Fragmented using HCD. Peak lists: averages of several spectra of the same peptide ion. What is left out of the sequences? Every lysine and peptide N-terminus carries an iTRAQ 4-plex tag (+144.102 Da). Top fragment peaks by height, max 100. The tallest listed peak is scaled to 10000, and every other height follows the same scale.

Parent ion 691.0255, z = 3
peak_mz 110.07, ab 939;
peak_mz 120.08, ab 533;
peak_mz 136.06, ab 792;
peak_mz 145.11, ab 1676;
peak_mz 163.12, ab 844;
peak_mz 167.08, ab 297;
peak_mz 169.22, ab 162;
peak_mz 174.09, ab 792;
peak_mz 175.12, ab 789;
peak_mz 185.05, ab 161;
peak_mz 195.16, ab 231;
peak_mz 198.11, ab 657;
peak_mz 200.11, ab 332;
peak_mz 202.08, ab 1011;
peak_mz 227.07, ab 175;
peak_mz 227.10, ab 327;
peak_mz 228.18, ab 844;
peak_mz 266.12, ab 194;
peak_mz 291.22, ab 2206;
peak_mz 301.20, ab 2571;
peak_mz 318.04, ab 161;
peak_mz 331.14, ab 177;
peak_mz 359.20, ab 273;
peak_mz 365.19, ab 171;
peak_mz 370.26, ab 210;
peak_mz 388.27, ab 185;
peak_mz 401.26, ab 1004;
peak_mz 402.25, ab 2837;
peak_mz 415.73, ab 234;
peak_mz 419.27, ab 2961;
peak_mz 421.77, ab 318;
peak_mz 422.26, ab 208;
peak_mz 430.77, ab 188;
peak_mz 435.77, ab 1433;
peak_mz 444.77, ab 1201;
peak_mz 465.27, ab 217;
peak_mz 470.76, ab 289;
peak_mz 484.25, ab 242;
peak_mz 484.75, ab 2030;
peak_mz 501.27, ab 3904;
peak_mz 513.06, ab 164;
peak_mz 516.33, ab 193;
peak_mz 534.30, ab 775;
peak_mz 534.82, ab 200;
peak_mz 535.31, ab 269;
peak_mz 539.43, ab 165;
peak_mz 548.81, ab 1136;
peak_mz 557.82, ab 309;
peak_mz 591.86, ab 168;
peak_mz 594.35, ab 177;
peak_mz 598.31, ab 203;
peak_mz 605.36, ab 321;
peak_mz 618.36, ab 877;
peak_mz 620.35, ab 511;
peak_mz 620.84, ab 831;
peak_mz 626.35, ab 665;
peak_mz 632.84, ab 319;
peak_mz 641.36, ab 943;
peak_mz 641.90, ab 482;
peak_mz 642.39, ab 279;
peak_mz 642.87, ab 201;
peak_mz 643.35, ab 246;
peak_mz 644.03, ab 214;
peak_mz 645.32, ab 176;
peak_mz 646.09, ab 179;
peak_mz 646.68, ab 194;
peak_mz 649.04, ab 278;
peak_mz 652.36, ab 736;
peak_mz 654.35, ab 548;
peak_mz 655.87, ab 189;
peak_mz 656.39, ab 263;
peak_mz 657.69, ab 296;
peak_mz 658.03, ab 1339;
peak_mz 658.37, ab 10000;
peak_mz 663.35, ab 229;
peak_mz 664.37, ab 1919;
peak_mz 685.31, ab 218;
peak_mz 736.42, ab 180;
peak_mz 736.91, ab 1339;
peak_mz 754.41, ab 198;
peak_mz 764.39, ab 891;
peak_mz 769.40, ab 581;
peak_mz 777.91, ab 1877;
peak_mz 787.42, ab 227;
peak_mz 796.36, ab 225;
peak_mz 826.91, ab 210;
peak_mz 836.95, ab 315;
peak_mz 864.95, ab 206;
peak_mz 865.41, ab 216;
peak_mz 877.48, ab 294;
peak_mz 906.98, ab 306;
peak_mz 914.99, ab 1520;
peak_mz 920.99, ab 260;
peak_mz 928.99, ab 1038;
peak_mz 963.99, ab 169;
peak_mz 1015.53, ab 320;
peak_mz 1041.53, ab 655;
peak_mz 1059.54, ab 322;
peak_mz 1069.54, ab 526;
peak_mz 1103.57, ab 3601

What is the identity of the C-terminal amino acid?
That is lysine (K).

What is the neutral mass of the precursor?
First m/z − 1.00728, then × 3: 2070.055 Da.

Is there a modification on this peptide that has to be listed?
Yes. Modification(s): phosphorylation on S3.

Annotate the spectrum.
ion	m/z
y1 +K	291.22
y2 +Q	419.27
y3 +D	534.30
y4 +E	663.35
y5 +T	764.39
y6 +L	877.48
y8 +PE	1103.57
y10++ +PK	736.91
b5++	484.75
b8++ +PEL	654.35
b10++ +TE	769.40
b11++ +D	826.91
y2-H2O	401.26
y2-NH3	402.25
y4-H2O	645.32
y12-H3PO4++	836.95
b3-H3PO4	501.27
b5-H3PO4++	435.77
b7-H3PO4++	548.81
b8-H3PO4++	605.36
b9-H3PO4++	655.87
b11-H3PO4++	777.91
p-H3PO4+++	658.37
int. PE	227.10
int. PK	370.26
int. PELTED	685.31
tag ion	145.11
y3 isotope	535.31

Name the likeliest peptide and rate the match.
RMS(ph)PKPELTEDQK, confident, 99%